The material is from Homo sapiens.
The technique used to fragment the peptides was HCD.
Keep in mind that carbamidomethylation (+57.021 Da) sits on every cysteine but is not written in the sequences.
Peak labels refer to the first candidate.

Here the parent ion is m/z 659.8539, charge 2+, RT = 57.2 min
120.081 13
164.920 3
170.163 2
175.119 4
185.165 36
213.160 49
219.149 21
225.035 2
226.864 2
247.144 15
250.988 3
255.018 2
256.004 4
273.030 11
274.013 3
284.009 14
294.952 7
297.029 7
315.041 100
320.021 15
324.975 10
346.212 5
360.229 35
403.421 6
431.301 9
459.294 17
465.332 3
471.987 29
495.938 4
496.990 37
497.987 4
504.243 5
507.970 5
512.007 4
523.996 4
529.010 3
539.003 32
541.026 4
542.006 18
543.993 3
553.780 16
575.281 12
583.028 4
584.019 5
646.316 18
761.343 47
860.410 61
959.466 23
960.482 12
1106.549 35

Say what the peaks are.
- 120.081: imm. F
- 175.119: y1
- 185.165: a2
- 213.160: b2
- 219.149: int(VF-CO)
- 247.144: int(VF)
- 346.212: int(VFV)
- 360.229: b3
- 431.301: a4
- 459.294: b4
- 504.243: y4
- 553.780: y10^2
- 575.281: y5
- 646.316: y6
- 761.343: y7
- 860.410: y8
- 1106.549: y10

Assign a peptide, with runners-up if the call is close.
LVFVVDAAEAER (99%)

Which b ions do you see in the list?
b2, b3 and b4.